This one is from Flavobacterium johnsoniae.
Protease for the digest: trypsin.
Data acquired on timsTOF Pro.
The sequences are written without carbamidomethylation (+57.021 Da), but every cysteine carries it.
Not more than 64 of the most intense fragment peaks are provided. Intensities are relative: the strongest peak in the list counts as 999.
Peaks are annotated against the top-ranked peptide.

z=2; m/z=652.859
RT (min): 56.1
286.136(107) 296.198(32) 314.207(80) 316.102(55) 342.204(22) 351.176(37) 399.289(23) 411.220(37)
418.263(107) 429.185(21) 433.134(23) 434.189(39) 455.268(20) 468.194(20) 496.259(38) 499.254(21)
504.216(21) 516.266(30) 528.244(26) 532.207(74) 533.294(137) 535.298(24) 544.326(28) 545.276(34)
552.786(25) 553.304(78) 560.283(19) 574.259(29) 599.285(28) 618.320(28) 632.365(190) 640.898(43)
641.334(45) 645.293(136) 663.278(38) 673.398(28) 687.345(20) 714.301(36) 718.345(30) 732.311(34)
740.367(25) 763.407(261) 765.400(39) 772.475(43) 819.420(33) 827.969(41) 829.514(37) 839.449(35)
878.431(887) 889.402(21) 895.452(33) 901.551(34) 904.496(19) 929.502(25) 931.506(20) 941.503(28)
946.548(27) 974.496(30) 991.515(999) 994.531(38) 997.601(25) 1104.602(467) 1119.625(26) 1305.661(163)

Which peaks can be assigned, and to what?
418.263 y4
533.294 y5 +D
632.365 y6 +V
763.407 y7 +M
878.431 y8 +D
991.515 y9 +I
496.259 y9++
1104.602 y10 +I
314.207 b3 +SII
516.266 y5-NH3
974.496 y9-NH3
296.198 b3-H2O
342.204 internal IID

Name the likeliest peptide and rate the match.
SIIIDMVDALSK
Confidence: 99%

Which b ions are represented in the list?
b3.

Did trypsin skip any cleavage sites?
None present.